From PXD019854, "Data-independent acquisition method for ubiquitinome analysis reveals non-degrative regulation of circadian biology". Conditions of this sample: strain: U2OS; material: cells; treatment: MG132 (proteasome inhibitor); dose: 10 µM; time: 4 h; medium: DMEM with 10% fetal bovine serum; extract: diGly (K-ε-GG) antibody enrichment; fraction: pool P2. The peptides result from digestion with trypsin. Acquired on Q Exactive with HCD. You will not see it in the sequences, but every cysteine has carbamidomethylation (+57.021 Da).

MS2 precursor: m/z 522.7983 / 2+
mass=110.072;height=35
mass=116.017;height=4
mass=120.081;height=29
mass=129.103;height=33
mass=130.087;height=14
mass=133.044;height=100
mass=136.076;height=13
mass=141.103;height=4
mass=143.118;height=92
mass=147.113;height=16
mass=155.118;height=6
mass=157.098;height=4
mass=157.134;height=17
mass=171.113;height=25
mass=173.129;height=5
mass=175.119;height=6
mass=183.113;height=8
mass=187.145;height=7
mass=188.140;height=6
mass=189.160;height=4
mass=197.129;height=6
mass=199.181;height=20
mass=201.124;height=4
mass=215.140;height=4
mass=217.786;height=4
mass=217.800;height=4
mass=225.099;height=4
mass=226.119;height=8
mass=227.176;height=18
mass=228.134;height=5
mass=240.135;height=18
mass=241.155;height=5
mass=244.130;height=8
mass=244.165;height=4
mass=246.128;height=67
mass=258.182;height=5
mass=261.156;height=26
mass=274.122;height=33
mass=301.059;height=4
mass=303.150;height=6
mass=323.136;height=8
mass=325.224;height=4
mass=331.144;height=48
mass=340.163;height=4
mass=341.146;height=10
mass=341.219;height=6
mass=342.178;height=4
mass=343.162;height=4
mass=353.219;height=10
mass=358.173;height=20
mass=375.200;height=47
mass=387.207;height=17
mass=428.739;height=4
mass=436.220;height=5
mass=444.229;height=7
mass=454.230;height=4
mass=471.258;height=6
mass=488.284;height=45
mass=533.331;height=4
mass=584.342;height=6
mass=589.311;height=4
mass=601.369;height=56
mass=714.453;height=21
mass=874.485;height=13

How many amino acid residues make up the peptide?
Number of residues: 9.

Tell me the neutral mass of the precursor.
Subtract 1.00728 from the m/z and multiply the result by 2: 1043.582 Da.

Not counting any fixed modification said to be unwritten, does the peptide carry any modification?
No, none.

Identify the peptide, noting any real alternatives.
1) GLCIIINNK (prob. 99%)

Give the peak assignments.
y1 at 147.113, y2 at 261.156, y3 at 375.200, y4 at 488.284, y5 at 601.369, y6 at 714.453, y7 at 874.485, b2 at 171.113, b3 at 331.144, b4 at 444.229, y1-H2O at 129.103, y1-NH3 at 130.087, y2-NH3 at 244.130, y3-NH3 at 358.173, y4-NH3 at 471.258, y5-NH3 at 584.342, a2 at 143.118, a3 at 303.150, internal-II-CO at 199.181, internal-II at 227.176, internal-IN at 228.134, internal-LC-CO at 246.128, internal-LC at 274.122, internal-IIN at 341.219, internal-INN at 342.178, internal-LCI at 387.207, imm(C(cam)) at 133.044

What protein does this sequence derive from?
Caspase-3 (CASP3, P42574), residues 45 to 53.

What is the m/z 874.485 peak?
mz=874.485; ion=y7; description=the last 7 residues (CIIINNK), charge 1+